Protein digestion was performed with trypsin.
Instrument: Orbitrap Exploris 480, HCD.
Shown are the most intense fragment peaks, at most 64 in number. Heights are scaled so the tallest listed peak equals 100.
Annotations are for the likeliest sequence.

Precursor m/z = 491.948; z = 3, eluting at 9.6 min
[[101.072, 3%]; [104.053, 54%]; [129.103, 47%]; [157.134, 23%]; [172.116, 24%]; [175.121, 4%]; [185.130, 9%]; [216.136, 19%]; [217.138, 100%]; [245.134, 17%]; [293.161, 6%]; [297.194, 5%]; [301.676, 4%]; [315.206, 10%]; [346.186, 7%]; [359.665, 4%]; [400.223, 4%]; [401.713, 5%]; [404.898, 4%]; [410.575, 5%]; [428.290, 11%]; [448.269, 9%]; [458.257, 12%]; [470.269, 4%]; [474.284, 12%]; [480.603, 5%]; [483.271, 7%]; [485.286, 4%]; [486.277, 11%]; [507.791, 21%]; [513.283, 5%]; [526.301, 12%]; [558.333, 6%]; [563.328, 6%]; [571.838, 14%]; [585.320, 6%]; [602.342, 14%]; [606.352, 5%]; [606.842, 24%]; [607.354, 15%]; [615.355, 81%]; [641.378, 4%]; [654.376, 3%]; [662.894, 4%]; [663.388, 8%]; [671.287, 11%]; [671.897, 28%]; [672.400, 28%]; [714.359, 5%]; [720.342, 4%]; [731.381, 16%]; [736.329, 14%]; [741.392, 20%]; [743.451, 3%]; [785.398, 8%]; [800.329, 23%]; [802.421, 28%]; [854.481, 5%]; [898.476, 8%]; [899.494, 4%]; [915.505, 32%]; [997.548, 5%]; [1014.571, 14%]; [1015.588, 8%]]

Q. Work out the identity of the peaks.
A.
imm(Q): 101.072
imm(M): 104.053
internal-LA-CO: 157.134
internal-LA: 185.130
internal-SK: 216.136
a2: 217.138
b2: 245.134
y5-NH3++: 293.161
internal-SKV-H2O: 297.194
y5++: 301.676
internal-SKV: 315.206
y3: 346.186
y7++: 401.713
y11+++: 410.575
internal-LSKV: 428.290
y12+++: 448.269
y8++: 458.257
y4: 474.284
prec-NH3+++: 486.277
y9++: 507.791
y10-NH3++: 563.328
y10++: 571.838
y5-NH3: 585.320
y5: 602.342
y11-H2O++: 606.352
y11-NH3++: 606.842
y11++: 615.355
y12-H2O++: 662.894
y12-NH3++: 663.388
y12++: 671.897
y12++ M+1: 672.400
y6-NH3: 714.359
y6: 731.381
b7: 743.451
y7-NH3: 785.398
y7: 802.421
b8-H2O: 854.481
y8-NH3: 898.476
y8: 915.505
y9-NH3: 997.548
y9: 1014.571

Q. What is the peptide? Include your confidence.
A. MLSKVLAEQKRGN
Assignment confidence: 99%
Competing matches: none close